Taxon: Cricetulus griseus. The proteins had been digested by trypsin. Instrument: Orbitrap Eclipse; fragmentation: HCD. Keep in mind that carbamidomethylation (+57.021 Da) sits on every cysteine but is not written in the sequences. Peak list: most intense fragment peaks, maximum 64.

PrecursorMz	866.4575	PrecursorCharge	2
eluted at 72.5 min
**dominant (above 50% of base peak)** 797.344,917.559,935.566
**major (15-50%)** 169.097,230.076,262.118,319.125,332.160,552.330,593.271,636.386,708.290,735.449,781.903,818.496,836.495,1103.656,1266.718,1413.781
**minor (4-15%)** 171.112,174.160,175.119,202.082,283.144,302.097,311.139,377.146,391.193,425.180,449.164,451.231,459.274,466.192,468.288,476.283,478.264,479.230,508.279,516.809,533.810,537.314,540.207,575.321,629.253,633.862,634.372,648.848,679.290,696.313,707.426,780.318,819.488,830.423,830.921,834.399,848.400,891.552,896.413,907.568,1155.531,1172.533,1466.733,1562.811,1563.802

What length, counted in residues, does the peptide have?
Residues: 16.

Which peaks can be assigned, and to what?
319.13 -> y3 +NDA, 466.19 -> y4 +F, 629.25 -> y5 +Y, 797.34 -> y7 +PA, 896.41 -> y8 +V, 537.31 -> b5, 636.39 -> b6 +V, 735.45 -> b7 +V, 836.50 -> b8 +T, 935.57 -> b9 +V, 468.29 -> b9++, 516.81 -> b10++ +P, 1103.66 -> b11 +A, 552.33 -> b11++, 1266.72 -> b12 +Y, 633.86 -> b12++, 1413.78 -> b13 +F, 302.10 -> y3-NH3, 449.16 -> y4-NH3, 780.32 -> y7-NH3, 818.50 -> b8-H2O, 917.56 -> b9-H2O, 907.57 -> a9, 169.10 -> internal PA, 171.11 -> internal AV, 202.08 -> internal ND-CO, 230.08 -> internal ND, 262.12 -> internal FN, 283.14 -> internal YF-CO, 311.14 -> internal YF, 332.16 -> internal PAY, 377.15 -> internal FND, 425.18 -> internal YFN, 479.23 -> internal PAYF, 540.21 -> internal YFND, 593.27 -> internal PAYFN

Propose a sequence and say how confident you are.
  KVTHAVVTVPAYFNDA (99%)

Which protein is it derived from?
Endoplasmic reticulum chaperone BiP (HSPA5, G3I8R9), residues 164 to 179 (shared; other genes: 2).